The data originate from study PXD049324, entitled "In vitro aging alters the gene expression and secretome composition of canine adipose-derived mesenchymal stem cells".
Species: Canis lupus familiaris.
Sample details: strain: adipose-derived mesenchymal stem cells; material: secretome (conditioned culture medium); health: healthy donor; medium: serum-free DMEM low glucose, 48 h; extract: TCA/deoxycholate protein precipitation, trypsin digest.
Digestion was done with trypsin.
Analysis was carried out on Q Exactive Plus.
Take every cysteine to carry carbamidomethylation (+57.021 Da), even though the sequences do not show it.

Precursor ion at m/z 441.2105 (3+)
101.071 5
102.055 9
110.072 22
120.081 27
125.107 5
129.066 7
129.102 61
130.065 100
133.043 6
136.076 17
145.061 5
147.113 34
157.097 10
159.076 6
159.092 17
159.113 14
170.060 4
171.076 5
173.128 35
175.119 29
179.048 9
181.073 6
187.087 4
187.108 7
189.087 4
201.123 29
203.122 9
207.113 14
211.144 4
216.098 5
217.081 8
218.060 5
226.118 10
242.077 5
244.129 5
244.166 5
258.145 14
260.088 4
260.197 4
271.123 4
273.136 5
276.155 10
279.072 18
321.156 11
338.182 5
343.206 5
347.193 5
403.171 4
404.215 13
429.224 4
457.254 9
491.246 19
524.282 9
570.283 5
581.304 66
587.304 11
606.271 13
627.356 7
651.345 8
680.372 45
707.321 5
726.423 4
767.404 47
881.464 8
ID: KNWWTDSGAEK
Confidence: almost certain, 99%
Formula: C59H84N16O19
Monoisotopic mass: 1320.6099 Da
Bond coverage: 8 of 10
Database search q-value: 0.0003
Source protein: Collagen type III alpha 1 chain (COL3A1, A0A8C0MYN9)
Residues: 1312-1322
Taxon: Canis lupus
Order not fixed by the main ion series: K1-W3
Peak assignments:
101.071 5 ?
102.055 9 E immonium
110.072 22 ?
120.081 27 ?
125.107 5 ?
129.066 7 ?
129.102 61 y1-H2O
130.065 100 ?
133.043 6 ?
136.076 17 ?
145.061 5 ?
147.113 34 y1
157.097 10 ?
159.076 6 ?
159.092 17 W immonium
159.113 14 ?
170.060 4 ?
171.076 5 ?
173.128 35 ?
175.119 29 ?
179.048 9 ?
181.073 6 ?
187.087 4 ?
187.108 7 ?
189.087 4 ?
201.123 29 ?
203.122 9 ?
207.113 14 ?
211.144 4 ?
216.098 5 ?
217.081 8 ?
218.060 5 ?
226.118 10 b2-NH3
242.077 5 ?
244.129 5 ?
244.166 5 ?
258.145 14 y2-H2O
260.088 4 ?
260.197 4 ?
271.123 4 ?
273.136 5 ?
276.155 10 y2
279.072 18 ?
321.156 11 ?
338.182 5 ?
343.206 5 ?
347.193 5 y3
403.171 4 ?
404.215 13 y4
429.224 4 b3
457.254 9 ?
491.246 19 y5
524.282 9 ?
570.283 5 ?
581.304 66 ?
587.304 11 ?
606.271 13 y6
627.356 7 ?
651.345 8 ?
680.372 45 ?
707.321 5 y7
726.423 4 ?
767.404 47 ?
881.464 8 ?